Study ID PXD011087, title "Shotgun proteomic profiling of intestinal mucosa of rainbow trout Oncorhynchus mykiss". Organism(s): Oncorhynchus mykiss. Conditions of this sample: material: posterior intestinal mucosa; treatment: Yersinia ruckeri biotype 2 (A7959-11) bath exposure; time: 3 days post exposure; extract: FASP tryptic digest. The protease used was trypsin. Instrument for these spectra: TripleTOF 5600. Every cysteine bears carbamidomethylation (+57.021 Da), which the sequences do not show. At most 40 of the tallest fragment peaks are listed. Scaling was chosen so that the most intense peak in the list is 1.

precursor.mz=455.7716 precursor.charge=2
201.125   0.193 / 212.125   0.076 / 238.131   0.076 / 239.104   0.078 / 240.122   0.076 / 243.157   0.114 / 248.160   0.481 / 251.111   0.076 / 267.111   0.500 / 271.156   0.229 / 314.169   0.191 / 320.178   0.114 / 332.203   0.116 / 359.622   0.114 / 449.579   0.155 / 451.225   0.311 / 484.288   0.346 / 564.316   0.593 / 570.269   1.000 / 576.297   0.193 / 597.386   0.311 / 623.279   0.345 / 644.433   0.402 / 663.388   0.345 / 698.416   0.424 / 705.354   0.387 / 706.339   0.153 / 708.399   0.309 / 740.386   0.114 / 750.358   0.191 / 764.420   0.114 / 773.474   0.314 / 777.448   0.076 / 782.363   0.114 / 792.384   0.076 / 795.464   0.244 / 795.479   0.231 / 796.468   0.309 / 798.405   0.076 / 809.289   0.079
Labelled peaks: 248.16: y2, 267.11: b2, 314.17: int. EIA, 451.23: b4, 564.32: b5, 644.43: y6, 663.39: b6, 764.42: b7, 773.47: y7
Ranking:
1) HEIAIVTK | 0.99
Modified residues: none; Theoretical neutral mass: 909.5284 Da; Precursor error: +0.3 ppm; Backbone bonds with an ion: 6 of 7; Precursor neutral mass: 909.529 Da; Order not fixed by the main ion series: I3-A4